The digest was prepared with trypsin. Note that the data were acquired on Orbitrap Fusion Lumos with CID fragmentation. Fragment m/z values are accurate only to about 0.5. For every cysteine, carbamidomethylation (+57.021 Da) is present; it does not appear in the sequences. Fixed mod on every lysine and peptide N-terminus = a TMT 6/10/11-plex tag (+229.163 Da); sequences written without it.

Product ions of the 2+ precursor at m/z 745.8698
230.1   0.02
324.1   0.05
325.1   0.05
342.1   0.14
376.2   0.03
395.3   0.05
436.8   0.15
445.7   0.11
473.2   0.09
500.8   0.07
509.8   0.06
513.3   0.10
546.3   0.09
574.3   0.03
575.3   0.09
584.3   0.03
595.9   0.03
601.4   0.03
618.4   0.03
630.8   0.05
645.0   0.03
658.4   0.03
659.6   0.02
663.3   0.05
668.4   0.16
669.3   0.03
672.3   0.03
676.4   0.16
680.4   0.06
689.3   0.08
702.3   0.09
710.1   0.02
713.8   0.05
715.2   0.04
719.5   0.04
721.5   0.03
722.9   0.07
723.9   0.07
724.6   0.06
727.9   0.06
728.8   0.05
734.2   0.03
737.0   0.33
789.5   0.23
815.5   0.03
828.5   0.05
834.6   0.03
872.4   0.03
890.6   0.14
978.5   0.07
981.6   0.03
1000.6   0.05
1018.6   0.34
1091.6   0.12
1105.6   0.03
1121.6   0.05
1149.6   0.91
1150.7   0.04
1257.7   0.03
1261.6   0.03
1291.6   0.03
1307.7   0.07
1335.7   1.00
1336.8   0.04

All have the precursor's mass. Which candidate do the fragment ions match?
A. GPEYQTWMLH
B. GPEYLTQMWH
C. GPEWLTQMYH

Chosen: B (GPEYLTQMWH). Match counts for b and y ions: 6 for A, 13 for B and 3 for C.

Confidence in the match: 99%
Peak assignments: {"y2-H2O": 324.1, "y2": 342.1, "y3": 473.2, "b3": 513.3, "y4-NH3": 584.3, "y4": 601.4, "b4-H2O": 658.4, "b4": 676.4, "y5": 702.3, "parent-H2O²⁺": 737.0, "b5": 789.5, "y6": 815.5, "b6-H2O": 872.4, "b6": 890.6, "y7": 978.5, "b7-H2O": 1000.6, "b7": 1018.6, "a8": 1121.6, "b8": 1149.6, "b8 13C": 1150.7, "a9": 1307.7, "b9": 1335.7, "b9 13C": 1336.8}